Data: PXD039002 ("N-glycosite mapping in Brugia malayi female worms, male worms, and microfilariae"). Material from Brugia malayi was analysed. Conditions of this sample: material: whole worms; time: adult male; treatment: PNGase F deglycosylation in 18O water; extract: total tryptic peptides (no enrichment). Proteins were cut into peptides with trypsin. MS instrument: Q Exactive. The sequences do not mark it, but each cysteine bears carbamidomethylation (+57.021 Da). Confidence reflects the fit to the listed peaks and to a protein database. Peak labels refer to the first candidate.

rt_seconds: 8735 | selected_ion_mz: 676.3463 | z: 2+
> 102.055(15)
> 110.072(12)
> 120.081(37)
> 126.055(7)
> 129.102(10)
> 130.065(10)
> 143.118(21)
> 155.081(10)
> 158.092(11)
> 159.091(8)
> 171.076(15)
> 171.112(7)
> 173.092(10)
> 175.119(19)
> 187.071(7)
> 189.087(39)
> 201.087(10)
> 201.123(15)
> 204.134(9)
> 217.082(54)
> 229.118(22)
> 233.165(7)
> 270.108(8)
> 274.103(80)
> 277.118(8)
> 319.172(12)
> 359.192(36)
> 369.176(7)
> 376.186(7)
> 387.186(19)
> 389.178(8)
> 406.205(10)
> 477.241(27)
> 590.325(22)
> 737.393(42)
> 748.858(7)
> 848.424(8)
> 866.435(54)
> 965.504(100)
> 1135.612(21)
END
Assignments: 965.504 (y9); 274.103 (b3); 866.435 (y8); 217.082 (b2); 737.393 (y7); 189.087 (a2); 120.081 (imm. F); 359.192 (a4); 477.241 (y5); 590.325 (y6); 229.118 (internal VE); 143.118 (internal GI-CO); 1135.612 (y11); 387.186 (b4); 175.119 (y1); 201.123 (internal VE-CO); 102.055 (imm. E); 319.172 (y3); 158.092 (y1-NH3); 406.205 (y4); 389.178 (y4-NH3); 277.118 (internal EF); 848.424 (y8-H2O); 187.071 (internal EG); 369.176 (b4-H2O); 376.186 (internal VEF); 171.112 (internal GI)
Possible sequences:
  SEGIVEFIASGSR (0.99)
Chemical formula: C58H94N16O21
Calculated monoisotopic mass: 1350.6779 Da
Precursor mass error: +0.1 ppm
Intensity explained: 85%
Order not fixed by the main ion series: S1-E2, G11-S12